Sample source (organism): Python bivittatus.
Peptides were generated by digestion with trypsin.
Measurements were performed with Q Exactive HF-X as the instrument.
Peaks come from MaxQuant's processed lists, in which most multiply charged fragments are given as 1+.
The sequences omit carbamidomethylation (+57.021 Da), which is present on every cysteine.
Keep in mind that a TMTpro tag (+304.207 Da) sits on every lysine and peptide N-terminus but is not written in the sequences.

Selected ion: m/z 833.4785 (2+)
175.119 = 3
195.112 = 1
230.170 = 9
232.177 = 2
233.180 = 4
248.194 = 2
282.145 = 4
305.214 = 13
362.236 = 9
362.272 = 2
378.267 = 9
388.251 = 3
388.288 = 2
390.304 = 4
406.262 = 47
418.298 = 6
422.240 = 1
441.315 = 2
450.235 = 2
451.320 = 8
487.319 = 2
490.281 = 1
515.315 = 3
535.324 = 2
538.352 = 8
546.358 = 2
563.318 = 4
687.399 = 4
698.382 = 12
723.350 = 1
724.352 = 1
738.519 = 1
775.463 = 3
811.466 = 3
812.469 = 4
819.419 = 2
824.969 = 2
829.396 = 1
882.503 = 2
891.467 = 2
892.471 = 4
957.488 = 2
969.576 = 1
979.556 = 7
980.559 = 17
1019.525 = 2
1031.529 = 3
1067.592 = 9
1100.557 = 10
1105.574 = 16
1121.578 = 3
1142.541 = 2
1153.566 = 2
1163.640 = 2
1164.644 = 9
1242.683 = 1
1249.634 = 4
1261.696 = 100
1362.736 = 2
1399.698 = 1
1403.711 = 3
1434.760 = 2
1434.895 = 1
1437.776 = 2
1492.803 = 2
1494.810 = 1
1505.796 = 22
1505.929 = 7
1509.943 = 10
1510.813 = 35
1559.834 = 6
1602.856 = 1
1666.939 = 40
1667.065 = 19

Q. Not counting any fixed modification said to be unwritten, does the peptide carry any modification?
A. No reportable modification.

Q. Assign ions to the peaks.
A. y1 at 451.320, y2 at 538.352, y3 at 698.382, y4 at 811.466, y5 at 882.503, y6 at 979.556, y6++ at 490.281, y8 at 1163.640, b1 at 406.262, b4 at 687.399, y9-H2O at 1242.683, a1 at 378.267, prec-NH3++ at 824.969, cleaved tag at 305.214

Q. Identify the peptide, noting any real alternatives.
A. TPPSPALCSK
Confidence in the match: 99%
Runners-up: none found

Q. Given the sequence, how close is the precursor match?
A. The calculated m/z equals 833.4781; accordingly, the error equals +0.5 ppm.